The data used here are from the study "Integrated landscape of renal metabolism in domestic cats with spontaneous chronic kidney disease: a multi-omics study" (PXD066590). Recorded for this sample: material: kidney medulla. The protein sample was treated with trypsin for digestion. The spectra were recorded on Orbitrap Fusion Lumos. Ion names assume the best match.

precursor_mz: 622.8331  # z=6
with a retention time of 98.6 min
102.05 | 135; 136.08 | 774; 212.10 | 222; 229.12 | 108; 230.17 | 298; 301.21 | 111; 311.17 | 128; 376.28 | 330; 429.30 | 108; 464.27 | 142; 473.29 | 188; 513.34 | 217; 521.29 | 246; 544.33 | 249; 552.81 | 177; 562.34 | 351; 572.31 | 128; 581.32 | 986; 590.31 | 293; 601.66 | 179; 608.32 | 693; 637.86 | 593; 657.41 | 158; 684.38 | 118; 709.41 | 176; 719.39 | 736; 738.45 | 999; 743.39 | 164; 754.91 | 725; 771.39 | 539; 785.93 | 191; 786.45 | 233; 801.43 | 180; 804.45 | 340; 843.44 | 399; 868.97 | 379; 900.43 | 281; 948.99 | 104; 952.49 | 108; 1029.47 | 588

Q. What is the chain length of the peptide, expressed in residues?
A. Peptide length = 27 residues.

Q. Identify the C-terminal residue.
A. K = lysine.

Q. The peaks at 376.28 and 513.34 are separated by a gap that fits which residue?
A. Measured gap 137.06 versus residue mass 137.06: a match to histidine (H).

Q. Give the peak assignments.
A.
376.28: y1
513.34: y2
738.45: y4
552.81: y7(2+)
581.32: y8(2+)
637.86: y9(2+)
719.39: y10(2+)
754.91: y11(2+)
804.45: y12(2+)
868.97: y13(2+)
301.21: b1
464.27: b2
521.29: b3
608.32: b4
771.39: b5
900.43: b6
1029.47: b7
785.93: b10(2+)
843.44: b11(2+)
948.99: b13(2+)
572.31: y8-18(2+)
590.31: b4-18
743.39: a5
212.10: internal PN
229.12: internal VE
311.17: internal PNV
429.30: internal AK[+229.1629]
473.29: internal K[+229.1629]D
544.33: internal AK[+229.1629]D
657.41: internal LAK[+229.1629]D
684.38: internal K[+229.1629]DPN
102.05: immonium E
136.08: immonium Y
230.17: cleaved tag

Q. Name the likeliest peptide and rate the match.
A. [+229.1629]-AYGSYEELAK[+229.1629]DPNVEVAYIGTQHPQHK[+229.1629] (99%)

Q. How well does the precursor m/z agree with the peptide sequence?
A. Theoretical m/z = 622.8333, thus error = -0.4 ppm.